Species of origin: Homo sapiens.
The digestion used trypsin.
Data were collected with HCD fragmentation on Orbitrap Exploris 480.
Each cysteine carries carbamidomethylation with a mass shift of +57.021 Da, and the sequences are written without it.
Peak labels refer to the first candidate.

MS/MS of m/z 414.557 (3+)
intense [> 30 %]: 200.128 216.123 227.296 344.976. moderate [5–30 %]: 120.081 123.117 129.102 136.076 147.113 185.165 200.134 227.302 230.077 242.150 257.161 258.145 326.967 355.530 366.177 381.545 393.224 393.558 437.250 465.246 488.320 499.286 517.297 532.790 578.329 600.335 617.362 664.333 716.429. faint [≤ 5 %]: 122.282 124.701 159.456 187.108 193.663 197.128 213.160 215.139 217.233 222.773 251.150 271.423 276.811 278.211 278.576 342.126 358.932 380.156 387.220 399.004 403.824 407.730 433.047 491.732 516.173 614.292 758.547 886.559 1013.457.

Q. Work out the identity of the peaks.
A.
129.102 → y1-H2O
147.113 → y1
251.150 → b2
257.161 → y2-H2O
258.145 → y2-NH3
366.177 → b3
393.224 → p-CH4SO+++
393.558 → p-CH4SO+++ 13C
437.250 → a4
465.246 → b4
499.286 → y4-H2O
517.297 → y4
578.329 → b5
600.335 → y5-CH4SO
664.333 → y5

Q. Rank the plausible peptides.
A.
- LHDVLM[+15.9949]ELQK (99%)

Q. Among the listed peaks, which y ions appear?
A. y1, y4 and y5.